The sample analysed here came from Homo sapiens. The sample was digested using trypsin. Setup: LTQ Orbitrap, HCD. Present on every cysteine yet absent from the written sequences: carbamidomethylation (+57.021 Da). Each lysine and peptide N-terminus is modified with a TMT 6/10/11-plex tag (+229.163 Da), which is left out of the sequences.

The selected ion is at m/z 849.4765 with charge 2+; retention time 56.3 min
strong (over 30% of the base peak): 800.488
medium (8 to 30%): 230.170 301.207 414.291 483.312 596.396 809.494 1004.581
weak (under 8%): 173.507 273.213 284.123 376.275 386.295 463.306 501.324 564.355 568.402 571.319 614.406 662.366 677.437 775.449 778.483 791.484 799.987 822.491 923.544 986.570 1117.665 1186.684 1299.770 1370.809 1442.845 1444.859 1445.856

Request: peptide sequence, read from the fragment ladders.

Charge 2+ and m/z 849.4765 put the neutral mass of the precursor at 1696.938 Da.

y series, reading in from the C-terminus, initial value water plus a proton (19.018):
y1 376.275: +357.257 = K(+229.16)
y2 463.306: +87.031 = S
y3 564.355: +101.049 = T
y4 677.437: +113.082 = L/I
y5 778.483: +101.046 = T
y7 1004.581: +226.098 = a gap consistent with E + P
y8 1117.665: +113.084 = L/I
Interval from the last y ion to the full peptide (MH+): 580.28 = residues not identified by this step

b ions in order from the N-terminus, measured from a proton (1.007):
b1 301.207: +300.200 = A with the terminal +229.16
b2 414.291: +113.084 = L/I

Joining the ladders at b 414.291 and y 1117.665: 167.00 = S(+79.97)

These steps get as far as ALS(ph)L[226.098 Da]TLTSK, leaving the gaps open. Read L as L or I.

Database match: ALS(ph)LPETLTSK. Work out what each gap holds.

226.098 = PE (calculated 226.095)
The peptide's calculated mass is 1696.942 Da.

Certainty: very high, 99%
Annotated peaks:
230.170 whole tag
273.213 a1
301.207 b1
376.275 y1
386.295 a2
414.291 b2
463.306 y2
483.312 b3-H3PO4
564.355 y3
596.396 b4-H3PO4
677.437 y4
778.483 y5
800.488 precursor-H3PO4^2
822.491 b6-H3PO4
923.544 b7-H3PO4
986.570 y7-H2O
1004.581 y7
1117.665 y8
1186.684 y9-H3PO4
1299.770 y10-H3PO4